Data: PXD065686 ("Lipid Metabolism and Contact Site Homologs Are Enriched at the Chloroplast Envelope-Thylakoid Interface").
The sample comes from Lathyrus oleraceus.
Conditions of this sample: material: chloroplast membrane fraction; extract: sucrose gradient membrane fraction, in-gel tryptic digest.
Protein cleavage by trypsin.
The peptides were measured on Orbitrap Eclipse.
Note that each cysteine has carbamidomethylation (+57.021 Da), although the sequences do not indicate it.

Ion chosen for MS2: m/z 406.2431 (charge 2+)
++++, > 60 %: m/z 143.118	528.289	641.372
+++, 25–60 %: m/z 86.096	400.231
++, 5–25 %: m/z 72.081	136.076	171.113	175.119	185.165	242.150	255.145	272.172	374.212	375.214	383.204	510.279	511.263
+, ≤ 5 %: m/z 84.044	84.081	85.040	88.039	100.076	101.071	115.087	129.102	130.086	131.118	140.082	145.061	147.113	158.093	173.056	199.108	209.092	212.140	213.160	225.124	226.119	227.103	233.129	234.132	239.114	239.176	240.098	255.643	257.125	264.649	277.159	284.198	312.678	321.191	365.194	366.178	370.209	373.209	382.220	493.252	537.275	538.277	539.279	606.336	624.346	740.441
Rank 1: AVIQQPR
Certainty: confident
PTMs: none
Elemental formula: C35H62N12O10
Theoretical neutral mass: 810.4712 Da
Precursor mass error: +0.6 ppm
Matched intensity: 84%
Protein match: ATP-dependent Clp protease proteolytic subunit (KIW84_030541, A0A9D5AWC5)
Residues: 227-233
Fragment ions: 641.372 = y5+; 143.118 = a2+; 528.289 = y4+; 86.096 = imm L/I; 400.231 = y3+; 272.172 = y2+; 72.081 = imm V; 255.145 = y2-NH3+; 171.113 = b2+; 511.263 = y4-NH3+; 242.150 = internal IQ; 175.119 = y1+; 510.279 = y4-H2O+; 185.165 = internal VI-CO; 383.204 = y3-NH3+; 382.220 = y3-H2O+; 370.209 = internal IQQ; 321.191 = y5++; 257.125 = internal QQ; 624.346 = y5-NH3+; 84.044 = imm Q-NH3; 740.441 = y6+; 101.071 = imm Q; 226.119 = internal QP; 158.093 = y1-NH3+; 284.198 = b3+; 312.678 = y5-NH3++; 264.649 = y4++; 213.160 = internal VI